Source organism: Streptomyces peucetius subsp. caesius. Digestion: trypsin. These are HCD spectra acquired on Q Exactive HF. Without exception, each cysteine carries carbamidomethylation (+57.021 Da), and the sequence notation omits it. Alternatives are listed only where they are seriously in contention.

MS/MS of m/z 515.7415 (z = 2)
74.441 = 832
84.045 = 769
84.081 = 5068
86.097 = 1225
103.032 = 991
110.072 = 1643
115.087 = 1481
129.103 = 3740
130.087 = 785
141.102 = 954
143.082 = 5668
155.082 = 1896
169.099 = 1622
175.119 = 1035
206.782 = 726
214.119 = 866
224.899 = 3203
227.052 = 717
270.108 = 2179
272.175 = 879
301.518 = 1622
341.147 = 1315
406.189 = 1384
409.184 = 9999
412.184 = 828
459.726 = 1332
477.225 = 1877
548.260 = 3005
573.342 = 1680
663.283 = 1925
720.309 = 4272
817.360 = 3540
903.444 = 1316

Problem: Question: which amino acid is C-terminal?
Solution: R = arginine.

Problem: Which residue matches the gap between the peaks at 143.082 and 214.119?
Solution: They sit 71.037 apart, and that matches alanine (A) (residue mass 71.037).

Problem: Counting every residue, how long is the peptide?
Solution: Its length is 11 residues.

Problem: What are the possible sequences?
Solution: AAAPGDAAACR
How sure: 99%

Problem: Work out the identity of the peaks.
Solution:
ion	m/z
y8²⁺	409.184
b2	143.082
y7	720.309
y8	817.360
y5	548.260
internal PGD	270.108
y6	663.283
internal PG	155.082
y4	477.225
internal AP	169.099
a2	115.087
y3	406.189
internal APGD	341.147
y1	175.119
internal AP-CO	141.102
b3	214.119
internal PGDAA	412.184

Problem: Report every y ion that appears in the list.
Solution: y1, y3, y4, y5, y6, y7 and y8.

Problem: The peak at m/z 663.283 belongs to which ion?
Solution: m/z 663.283 = y6; the last 6 residues (DAAACR), charge 1+.